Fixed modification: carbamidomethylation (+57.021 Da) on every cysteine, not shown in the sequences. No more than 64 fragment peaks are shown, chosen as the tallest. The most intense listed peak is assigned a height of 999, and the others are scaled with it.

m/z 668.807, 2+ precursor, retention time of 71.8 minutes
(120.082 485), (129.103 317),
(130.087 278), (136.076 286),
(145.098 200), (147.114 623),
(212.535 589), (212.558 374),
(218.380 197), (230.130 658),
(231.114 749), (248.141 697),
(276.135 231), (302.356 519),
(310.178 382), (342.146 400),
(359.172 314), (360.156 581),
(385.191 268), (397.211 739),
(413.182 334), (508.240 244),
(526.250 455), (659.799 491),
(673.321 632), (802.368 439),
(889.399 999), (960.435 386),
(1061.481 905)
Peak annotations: y1 +K (147.114), y2 +Y (310.178), y3 +S (397.211), y4 +E (526.250), y5 +F (673.321), y6 +E (802.368), y7 +S (889.399), y8 +A (960.435), y9 +T (1061.481), b2 +QF (276.135), y1-H2O (129.103), y1-NH3 (130.087), y4-H2O (508.240), b3-H2O (359.172), b3-NH3 (360.156), a2 (248.141), p-H2O²⁺ (659.799), immonium F (120.082), immonium Y (136.076)
Match: QFTASEFESYK, probability 0.99
Monoisotopic mass: 1335.5983 Da
Explained intensity: 69%
Source protein: Mitochondrial 2-methylisocitrate lyase ICL2 (ICL2, Q12031)
Species: Saccharomyces cerevisiae

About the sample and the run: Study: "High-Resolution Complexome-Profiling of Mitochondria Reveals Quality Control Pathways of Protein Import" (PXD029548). The biological source of the sample is Saccharomyces cerevisiae. The sample: material: isolated mitochondria; extract: digitonin-solubilised protein complexes, blue native gel slice; fraction: gel slice 113. Proteolysis was carried out with trypsin. The mass spectrometer used for acquisition was Orbitrap Exploris 480.